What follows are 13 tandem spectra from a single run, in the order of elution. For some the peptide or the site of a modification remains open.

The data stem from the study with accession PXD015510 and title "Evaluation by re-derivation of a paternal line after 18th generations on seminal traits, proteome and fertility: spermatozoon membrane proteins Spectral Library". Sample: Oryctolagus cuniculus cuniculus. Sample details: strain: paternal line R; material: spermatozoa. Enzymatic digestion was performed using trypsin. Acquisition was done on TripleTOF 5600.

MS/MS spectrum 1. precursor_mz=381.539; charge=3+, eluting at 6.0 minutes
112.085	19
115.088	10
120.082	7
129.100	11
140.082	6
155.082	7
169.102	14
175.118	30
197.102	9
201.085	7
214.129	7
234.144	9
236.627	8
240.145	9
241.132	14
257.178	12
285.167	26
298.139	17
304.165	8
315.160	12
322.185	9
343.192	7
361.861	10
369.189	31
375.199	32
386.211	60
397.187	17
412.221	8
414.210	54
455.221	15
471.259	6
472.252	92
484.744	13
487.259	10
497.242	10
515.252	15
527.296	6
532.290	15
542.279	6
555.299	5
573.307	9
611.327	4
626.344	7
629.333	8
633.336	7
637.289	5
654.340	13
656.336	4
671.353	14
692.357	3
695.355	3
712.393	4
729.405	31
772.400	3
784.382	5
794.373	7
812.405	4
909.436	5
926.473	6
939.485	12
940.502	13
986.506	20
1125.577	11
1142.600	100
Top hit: RSSRPSPEAR - likely, 70%
Annotated peaks:
* 112.085 = Imm-R-NH3
* 175.118 = y1
* 236.627 = y4^2
* 298.139 = internal-PEA
* 375.199 = y3
* 455.221 = y4-NH3
* 472.252 = y4
* 484.744 = b9^2
* 654.340 = b6-NH3
* 656.336 = y6
* 671.353 = b6
* 986.506 = y9
* 1142.600 = p

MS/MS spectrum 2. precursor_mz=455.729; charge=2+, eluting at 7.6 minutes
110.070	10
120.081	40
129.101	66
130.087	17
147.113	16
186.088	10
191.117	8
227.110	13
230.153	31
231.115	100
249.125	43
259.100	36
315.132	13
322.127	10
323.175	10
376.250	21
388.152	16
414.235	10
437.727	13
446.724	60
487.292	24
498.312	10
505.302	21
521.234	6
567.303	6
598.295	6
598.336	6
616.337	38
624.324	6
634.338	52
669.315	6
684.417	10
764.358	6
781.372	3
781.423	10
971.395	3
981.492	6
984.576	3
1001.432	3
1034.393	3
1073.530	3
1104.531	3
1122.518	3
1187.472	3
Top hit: EFEETKK - probable, 90%
Annotated peaks:
* 120.081 = Imm-F
* 129.101 = y1-H2O
* 130.087 = y1-NH3
* 147.113 = y1
* 230.153 = internal-TK
* 249.125 = a2
* 376.250 = y3
* 388.152 = b3-H2O
* 446.724 = p-H2O^2
* 487.292 = y4-H2O
* 505.302 = y4
* 616.337 = y5-H2O
* 634.338 = y5
* 764.358 = b6
* 781.423 = y6

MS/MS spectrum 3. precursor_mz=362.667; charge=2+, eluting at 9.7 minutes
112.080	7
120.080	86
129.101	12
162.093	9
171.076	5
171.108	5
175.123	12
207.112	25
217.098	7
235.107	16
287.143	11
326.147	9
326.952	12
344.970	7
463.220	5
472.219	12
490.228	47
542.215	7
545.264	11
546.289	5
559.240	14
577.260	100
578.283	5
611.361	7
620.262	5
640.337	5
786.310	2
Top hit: FSGGGGDK - unlikely, 30% or FGSGGGDK - unlikely, 20%
Annotated peaks, taking the likeliest candidate:
* 120.080 = Imm-F
* 129.101 = y1-H2O
* 207.112 = a2
* 217.098 = b2-H2O
* 235.107 = b2
* 472.219 = y6-H2O
* 490.228 = y6
* 559.240 = y7-H2O
* 577.260 = y7

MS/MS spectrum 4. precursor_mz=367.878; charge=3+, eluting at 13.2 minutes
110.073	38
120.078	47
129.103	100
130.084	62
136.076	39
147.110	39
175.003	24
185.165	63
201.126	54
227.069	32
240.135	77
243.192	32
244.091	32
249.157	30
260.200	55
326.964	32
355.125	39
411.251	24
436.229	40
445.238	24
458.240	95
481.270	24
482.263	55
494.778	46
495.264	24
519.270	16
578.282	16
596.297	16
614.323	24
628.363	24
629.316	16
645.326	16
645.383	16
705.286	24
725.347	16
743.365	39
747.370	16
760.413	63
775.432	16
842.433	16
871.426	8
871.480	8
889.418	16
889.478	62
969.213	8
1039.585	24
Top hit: LVEDQEKLK - probable, 85%
Annotated peaks:
* 129.103 = y1-H2O
* 130.084 = y1-NH3
* 147.110 = y1
* 185.165 = a2
* 260.200 = y2
* 436.229 = y7-H2O^2
* 445.238 = y7^2
* 494.778 = y8^2
* 628.363 = y5-NH3
* 645.383 = y5
* 760.413 = y6
* 842.433 = b7
* 889.478 = y7

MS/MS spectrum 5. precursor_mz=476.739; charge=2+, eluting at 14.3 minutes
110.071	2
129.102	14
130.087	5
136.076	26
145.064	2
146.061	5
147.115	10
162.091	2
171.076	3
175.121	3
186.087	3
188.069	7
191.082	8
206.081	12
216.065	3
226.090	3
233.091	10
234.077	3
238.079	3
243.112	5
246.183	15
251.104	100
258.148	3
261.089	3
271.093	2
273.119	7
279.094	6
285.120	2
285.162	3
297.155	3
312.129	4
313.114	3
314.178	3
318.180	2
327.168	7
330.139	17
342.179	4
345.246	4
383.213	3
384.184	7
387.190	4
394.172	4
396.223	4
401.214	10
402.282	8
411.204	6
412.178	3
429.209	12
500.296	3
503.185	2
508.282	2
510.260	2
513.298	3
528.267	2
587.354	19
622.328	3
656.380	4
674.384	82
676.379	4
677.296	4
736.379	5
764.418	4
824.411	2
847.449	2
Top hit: DYSGQGVVK - likely, 70%
Annotated peaks:
* 129.102 = y1-H2O
* 130.087 = y1-NH3
* 136.076 = Imm-Y
* 147.115 = y1
* 186.087 = internal-GQ
* 246.183 = y2
* 251.104 = a2
* 261.089 = b2-H2O
* 273.119 = internal-SGQ
* 279.094 = b2
* 342.179 = internal-GQGV
* 345.246 = y3
* 513.298 = y5-NH3
* 587.354 = y6
* 656.380 = y7-H2O
* 674.384 = y7

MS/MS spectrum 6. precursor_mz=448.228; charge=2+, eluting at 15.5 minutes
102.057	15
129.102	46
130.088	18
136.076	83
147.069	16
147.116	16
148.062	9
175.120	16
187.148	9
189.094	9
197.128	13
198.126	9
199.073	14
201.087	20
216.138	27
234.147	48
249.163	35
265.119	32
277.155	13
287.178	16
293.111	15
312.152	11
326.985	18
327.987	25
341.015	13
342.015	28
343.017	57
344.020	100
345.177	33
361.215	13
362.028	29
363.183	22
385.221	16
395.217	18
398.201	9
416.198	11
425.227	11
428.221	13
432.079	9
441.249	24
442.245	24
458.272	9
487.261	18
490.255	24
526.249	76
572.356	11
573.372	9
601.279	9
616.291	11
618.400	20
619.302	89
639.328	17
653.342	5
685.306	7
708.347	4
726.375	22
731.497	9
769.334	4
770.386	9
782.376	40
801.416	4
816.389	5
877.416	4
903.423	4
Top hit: LYEEVSR - probable, 85%
Annotated peaks:
* 136.076 = Imm-Y
* 175.120 = y1
* 249.163 = a2
* 277.155 = b2
* 361.215 = y3
* 490.255 = y4
* 616.291 = b5-H2O
* 619.302 = y5
* 782.376 = y6

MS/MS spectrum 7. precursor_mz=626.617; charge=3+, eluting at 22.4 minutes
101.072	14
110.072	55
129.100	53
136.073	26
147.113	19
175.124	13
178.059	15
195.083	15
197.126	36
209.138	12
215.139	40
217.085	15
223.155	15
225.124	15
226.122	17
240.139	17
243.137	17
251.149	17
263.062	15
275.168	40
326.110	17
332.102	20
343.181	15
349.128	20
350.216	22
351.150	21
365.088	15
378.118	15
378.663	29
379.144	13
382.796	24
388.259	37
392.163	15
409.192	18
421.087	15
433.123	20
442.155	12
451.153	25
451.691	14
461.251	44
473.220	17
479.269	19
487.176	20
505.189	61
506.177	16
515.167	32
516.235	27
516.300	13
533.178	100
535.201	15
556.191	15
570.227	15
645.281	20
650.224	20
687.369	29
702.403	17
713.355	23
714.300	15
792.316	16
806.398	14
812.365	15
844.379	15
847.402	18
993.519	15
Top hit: unidentified

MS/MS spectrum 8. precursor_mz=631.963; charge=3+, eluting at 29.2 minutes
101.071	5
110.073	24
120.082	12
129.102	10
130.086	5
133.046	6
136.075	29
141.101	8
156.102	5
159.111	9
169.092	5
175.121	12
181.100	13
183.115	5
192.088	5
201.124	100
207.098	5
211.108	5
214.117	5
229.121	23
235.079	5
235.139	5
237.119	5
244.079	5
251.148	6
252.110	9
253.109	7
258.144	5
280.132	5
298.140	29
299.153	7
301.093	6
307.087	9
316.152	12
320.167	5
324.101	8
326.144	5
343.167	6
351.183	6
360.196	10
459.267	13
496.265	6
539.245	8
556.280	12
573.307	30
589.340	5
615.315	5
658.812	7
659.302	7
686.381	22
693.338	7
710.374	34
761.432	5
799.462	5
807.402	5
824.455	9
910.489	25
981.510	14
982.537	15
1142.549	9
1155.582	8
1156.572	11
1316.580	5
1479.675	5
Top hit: no reliable match

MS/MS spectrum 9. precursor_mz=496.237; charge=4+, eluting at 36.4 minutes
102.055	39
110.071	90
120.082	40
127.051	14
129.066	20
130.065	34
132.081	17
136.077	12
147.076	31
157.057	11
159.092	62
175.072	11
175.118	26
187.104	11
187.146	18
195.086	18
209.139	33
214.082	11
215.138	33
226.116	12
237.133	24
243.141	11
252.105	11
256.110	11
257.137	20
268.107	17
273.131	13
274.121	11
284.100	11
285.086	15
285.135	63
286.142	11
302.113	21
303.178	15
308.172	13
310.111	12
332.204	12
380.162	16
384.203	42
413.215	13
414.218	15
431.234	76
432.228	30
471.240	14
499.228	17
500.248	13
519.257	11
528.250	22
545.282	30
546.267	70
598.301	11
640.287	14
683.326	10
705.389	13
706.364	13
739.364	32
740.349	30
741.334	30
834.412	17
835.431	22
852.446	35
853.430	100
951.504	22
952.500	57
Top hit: none found

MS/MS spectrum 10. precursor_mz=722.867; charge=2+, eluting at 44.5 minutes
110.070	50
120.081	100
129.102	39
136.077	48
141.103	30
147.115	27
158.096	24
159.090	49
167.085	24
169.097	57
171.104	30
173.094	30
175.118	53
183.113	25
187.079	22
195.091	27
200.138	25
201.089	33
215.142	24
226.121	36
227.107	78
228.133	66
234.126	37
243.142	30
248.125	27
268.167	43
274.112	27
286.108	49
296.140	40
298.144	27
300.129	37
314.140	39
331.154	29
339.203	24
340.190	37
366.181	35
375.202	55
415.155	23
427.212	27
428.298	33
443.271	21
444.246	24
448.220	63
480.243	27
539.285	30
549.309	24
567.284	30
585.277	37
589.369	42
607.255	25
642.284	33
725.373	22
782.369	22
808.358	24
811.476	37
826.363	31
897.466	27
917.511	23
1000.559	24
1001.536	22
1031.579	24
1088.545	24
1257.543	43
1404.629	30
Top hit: [Acetyl]-ADGELNVDSLITR - likely, 65%
Annotated peaks:
* 158.096 = y1-NH3
* 175.118 = y1
* 201.089 = a2
* 286.108 = b3
* 415.155 = b4
* 589.369 = y5
* 642.284 = b6
* 917.511 = y8

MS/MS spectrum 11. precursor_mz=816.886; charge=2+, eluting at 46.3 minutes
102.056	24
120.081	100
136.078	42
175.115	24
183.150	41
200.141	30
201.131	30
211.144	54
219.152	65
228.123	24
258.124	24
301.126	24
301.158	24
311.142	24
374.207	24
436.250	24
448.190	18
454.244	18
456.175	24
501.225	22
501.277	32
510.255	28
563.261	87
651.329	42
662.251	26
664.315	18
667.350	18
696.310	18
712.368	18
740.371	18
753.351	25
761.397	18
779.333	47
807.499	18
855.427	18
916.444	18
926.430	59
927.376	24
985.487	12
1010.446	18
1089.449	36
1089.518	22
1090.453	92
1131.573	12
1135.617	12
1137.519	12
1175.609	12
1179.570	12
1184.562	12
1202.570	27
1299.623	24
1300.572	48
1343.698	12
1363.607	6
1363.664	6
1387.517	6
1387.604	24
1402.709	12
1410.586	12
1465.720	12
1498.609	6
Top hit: no peptide assigned

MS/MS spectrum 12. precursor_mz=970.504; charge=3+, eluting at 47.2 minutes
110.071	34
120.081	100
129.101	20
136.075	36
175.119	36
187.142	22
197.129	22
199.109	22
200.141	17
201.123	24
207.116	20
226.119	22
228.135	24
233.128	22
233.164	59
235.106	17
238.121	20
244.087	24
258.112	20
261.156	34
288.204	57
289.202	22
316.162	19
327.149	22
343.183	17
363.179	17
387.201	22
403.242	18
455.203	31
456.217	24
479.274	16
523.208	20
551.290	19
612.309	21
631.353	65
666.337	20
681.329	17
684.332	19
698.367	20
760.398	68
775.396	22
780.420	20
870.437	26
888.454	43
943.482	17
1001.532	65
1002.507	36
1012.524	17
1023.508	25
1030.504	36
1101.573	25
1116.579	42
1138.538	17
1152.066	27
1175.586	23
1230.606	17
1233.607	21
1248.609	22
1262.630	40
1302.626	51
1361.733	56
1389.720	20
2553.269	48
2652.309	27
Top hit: unassigned

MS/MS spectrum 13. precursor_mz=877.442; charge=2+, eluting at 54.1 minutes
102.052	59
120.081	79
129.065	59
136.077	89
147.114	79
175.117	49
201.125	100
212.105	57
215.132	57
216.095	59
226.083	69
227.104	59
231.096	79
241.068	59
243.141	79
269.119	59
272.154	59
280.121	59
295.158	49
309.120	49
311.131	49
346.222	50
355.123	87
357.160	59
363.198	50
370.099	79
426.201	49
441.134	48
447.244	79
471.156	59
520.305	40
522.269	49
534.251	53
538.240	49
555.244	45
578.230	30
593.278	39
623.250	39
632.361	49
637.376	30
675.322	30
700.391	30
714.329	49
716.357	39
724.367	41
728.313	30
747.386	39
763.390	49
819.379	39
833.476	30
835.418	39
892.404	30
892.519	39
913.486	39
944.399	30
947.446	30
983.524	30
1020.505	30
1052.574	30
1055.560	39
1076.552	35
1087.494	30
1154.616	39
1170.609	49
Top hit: unidentified